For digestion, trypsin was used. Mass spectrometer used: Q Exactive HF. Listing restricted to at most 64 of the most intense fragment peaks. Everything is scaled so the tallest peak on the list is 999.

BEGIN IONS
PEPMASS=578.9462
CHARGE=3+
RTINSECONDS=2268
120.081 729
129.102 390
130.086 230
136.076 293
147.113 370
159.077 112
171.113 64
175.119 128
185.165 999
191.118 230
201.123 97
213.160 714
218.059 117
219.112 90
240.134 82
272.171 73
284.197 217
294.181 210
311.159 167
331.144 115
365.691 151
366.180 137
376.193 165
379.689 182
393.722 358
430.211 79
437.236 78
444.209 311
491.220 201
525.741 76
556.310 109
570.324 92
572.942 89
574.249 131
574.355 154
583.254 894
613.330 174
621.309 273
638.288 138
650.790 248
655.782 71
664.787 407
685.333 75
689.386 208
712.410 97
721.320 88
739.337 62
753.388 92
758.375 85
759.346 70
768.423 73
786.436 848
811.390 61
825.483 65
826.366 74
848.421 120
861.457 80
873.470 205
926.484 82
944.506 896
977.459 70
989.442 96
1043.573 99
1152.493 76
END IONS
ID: [Acetyl]-AHRVDHEYDYLFK
Conf.: 99%
Could also be: nothing close
Mods: acetylation on the N-terminus
Formula: C80H111N21O23
Theoretical neutral mass: 1733.8162 Da
Precursor error: +0.3 ppm
Share of listed intensity explained: 39%
Backbone bonds with an ion: 9 of 12
Order not shown by the fragments: H2-D5
Fragment matches: y1 at 147.11, y2 at 294.18, y4 at 570.32, y6 at 848.42, y7 at 977.46, y12^2+ at 811.39, b5 at 621.31, b5^2+ at 311.16, b6 at 758.38, b6^2+ at 379.69, b7^2+ at 444.21, b8^2+ at 525.74, b9^2+ at 583.25, b10^2+ at 664.79, b11^2+ at 721.32, y1-H2O at 129.10, y1-NH3 at 130.09, b9-H2O^2+ at 574.25, b10-H2O^2+ at 655.78, prec-H2O^3+ at 572.94, imm. F at 120.08, imm. Y at 136.08